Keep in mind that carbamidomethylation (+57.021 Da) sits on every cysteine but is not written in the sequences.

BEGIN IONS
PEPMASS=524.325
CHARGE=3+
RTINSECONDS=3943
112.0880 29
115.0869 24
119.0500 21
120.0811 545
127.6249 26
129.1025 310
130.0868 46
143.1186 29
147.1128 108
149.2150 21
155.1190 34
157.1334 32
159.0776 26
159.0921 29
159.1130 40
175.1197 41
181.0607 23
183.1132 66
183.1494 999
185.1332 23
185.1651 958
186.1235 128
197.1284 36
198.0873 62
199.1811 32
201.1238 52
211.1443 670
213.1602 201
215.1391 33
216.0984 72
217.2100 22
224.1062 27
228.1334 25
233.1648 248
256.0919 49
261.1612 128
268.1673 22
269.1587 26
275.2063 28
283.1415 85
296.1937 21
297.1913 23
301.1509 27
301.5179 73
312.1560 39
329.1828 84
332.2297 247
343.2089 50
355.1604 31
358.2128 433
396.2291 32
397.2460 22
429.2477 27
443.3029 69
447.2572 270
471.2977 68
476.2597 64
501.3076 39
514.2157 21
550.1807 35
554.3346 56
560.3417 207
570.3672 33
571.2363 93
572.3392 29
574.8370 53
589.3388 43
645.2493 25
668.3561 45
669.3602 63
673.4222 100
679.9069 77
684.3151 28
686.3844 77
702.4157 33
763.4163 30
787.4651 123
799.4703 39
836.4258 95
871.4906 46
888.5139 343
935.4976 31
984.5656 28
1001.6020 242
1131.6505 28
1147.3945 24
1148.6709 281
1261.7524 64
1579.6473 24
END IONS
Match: VIPLFITNLLDGKK
Posterior probability: 99%
Not ruled out: nothing close
Explained intensity: 80%
Protein match: dTDP-glucose 4,6-dehydratase (rfbB, A0ABY6I541)
Location: 191-204
Taxon: Streptomyces peucetius
Residues whose order the peaks leave open: V1-I2
Peak labels: Imm-F = 120.0811 | y1-H2O = 129.1025 | y1-NH3 = 130.0868 | y1 = 147.1128 | internal IP-CO = 183.1494 | a2 = 185.1651 | internal GK = 186.1235 | internal IT-H2O = 197.1284 | internal TN-H2O = 198.0873 | internal IP = 211.1443 | b2 = 213.1602 | internal IT = 215.1391 | internal TN = 216.0984 | internal NL = 228.1334 | internal LF-CO = 233.1648 | internal LF = 261.1612 | y2 = 275.2063 | internal DGK = 301.1509 | internal ITN = 329.1828 | y3 = 332.2297 | internal PLF = 358.2128 | y4-H2O = 429.2477 | y4 = 447.2572 | internal IPLF = 471.2977 | y9(2+) = 501.3076 | y5 = 560.3417 | b5 = 570.3672 | y10(2+) = 574.8370 | y6 = 673.4222 | y12(2+) = 679.9069 | internal PLFITN = 686.3844 | y7 = 787.4651 | y8-NH3 = 871.4906 | y8 = 888.5139 | y9-NH3 = 984.5656 | y9 = 1001.6020 | y10-NH3 = 1131.6505 | y10 = 1148.6709 | y11 = 1261.7524

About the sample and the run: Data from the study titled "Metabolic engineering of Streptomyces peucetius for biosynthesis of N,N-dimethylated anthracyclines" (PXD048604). The sample was obtained from Streptomyces peucetius subsp. caesius. The peptides result from digestion with trypsin. How were the spectra acquired? On Q Exactive HF, using HCD.